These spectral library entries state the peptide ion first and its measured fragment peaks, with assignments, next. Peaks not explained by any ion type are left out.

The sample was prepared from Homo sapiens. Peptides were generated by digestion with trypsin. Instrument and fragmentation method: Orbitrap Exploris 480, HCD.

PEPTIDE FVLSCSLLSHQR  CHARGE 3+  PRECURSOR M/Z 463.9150
120.081 <100> <imm(F)>
175.119 <38> <y1+>
219.149 <44> <a2+>
247.144 <9> <b2+>
440.236 <8> <y3+>
515.757 <8> <y9++>
527.265 <25> <y4+>
640.353 <24> <y5+>
840.471 <13> <y7+>
943.476 <15> <y8+>
1030.500 <14> <y9+>
Confidence: high, 99%

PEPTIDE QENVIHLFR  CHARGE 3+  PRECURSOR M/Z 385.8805
120.081 <18> <imm(F)>
158.092 <5> <y1-NH3+>
175.119 <48> <y1+>
186.123 <24> <NV-CO internal>
214.120 <11> <NV internal>
223.155 <12> <IH-CO internal>
226.082 <5> <EN-H2O internal>
240.098 <9> <b2-H2O+>
241.082 <19> <b2-NH3+>
244.093 <7> <EN internal>
251.150 <23> <IH internal>
286.669 <95> <y4++>
305.160 <6> <y2-NH3+>
322.187 <34> <y2+>
343.211 <20> <y5++>
354.141 <25> <b3-H2O+>
355.125 <15> <b3-NH3+>
379.876 <14> <p-H2O+++>
392.746 <7> <y6++>
418.242 <5> <y3-NH3+>
435.271 <82> <y3+>
441.254 <8> <y7-NH3++>
453.208 <37> <b4-H2O+>
505.777 <5> <y8-NH3++>
555.308 <5> <y4-NH3+>
566.292 <11> <b5-H2O+>
572.330 <100> <y4+>
685.414 <33> <y5+>
Confidence: high, 99%

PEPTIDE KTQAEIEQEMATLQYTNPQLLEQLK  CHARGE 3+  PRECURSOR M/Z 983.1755
129.102 <34> <y1-H2O+>
130.087 <10> <y1-NH3+>
136.076 <32> <imm(Y)>
147.113 <13> <y1+>
187.145 <10> <TL-CO internal>
215.139 <12> <TL internal>
226.118 <19> <PQ internal>
230.114 <10> <TQ internal>
242.151 <16> <LQ internal>
258.108 <12> <EQ internal>
260.197 <11> <y2+>
339.204 <9> <PQL internal>
388.254 <13> <y3+>
484.794 <20> <y8++>
517.298 <24> <y4+>
529.261 <27> <b9++>
558.288 <14> <b5+>
594.784 <8> <b10++>
671.374 <24> <b6+>
671.818 <17> <b12-H2O++>
680.823 <11> <b12++>
743.466 <20> <y6+>
800.415 <17> <b7+>
928.472 <17> <b8+>
968.581 <100> <y8+>
1057.517 <52> <b9+>
1082.624 <35> <y9+>
1183.670 <51> <y10+>
1188.557 <22> <b10+>
1259.594 <24> <b11+>
1329.702 <8> <y11-NH3+>
1342.629 <24> <b12-H2O+>
1346.733 <48> <y11+>
1360.643 <19> <b12+>
1455.719 <9> <b13-H2O+>
1457.758 <19> <y12-NH3+>
1473.727 <13> <b13+>
1601.787 <8> <b14+>
Confidence: high, 99%